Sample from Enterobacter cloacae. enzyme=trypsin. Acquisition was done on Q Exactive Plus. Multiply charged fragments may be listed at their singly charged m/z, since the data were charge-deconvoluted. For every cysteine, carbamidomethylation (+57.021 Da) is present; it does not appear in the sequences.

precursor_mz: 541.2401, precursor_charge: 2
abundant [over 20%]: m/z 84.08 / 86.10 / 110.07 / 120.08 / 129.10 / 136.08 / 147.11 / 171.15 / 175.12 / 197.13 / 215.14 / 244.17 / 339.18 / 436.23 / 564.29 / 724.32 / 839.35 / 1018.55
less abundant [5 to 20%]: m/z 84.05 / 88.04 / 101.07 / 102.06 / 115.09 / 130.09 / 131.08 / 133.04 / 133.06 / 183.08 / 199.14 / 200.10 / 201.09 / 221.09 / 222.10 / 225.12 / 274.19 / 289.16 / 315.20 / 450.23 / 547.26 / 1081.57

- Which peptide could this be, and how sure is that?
  * ELDCQFNR (0.99)

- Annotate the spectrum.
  {"84.05": "immonium E-H2O", "86.10": "immonium L/I", "88.04": "immonium D", "101.07": "immonium Q", "102.06": "a1", "120.08": "immonium F", "133.04": "immonium C(cam)", "175.12": "y1", "215.14": "a2", "225.12": "b2-H2O", "289.16": "y2", "436.23": "y3", "547.26": "y4-NH3", "564.29": "y4", "724.32": "y5", "839.35": "y6"}

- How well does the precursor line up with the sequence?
  Using the theoretical m/z of 541.2402, one obtains an error of -0.2 ppm.

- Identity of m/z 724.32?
  m/z 724.32, ion y5, the last 5 residues (CQFNR), charge 1+.